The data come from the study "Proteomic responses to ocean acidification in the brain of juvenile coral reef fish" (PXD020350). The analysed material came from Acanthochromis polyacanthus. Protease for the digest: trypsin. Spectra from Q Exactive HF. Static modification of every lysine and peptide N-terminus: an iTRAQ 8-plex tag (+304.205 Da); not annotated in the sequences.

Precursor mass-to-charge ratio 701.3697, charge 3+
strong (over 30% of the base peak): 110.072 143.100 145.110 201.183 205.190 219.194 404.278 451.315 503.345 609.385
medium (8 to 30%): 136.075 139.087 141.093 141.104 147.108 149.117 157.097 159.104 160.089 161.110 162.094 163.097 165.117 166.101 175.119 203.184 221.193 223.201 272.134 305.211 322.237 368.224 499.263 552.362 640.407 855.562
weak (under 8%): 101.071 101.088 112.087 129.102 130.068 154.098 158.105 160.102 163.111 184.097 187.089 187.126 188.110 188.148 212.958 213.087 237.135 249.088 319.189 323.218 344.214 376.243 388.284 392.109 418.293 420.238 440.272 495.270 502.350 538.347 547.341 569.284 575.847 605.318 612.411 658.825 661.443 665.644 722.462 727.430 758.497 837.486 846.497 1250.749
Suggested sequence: VVHSFDM[Oxidation]EDIGTK
Est. probability: 0.99
Also possible: none close
Mods: oxidation on M7
Elemental formula: C78[13C]14H148N22[15N]2O29S
Precursor mass error: -4.9 ppm
Intensity explained: 25%
Bonds covered: 10 of 12
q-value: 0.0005
Protein's organism: Acanthochromis polyacanthus
Residues whose order the peaks leave open: F5-D6, M7-E8
Assigned peaks: y1 at 451.32, y2 at 552.36, y3 at 609.39, y4 at 722.46, y5 at 837.49, b1 at 404.28, b2 at 503.35, b3 at 640.41, b4 at 727.43, b6²⁺ at 495.27, a3 at 612.41, internal DM[Oxidation]E at 392.11, imm. H at 110.07, cleaved tag at 305.21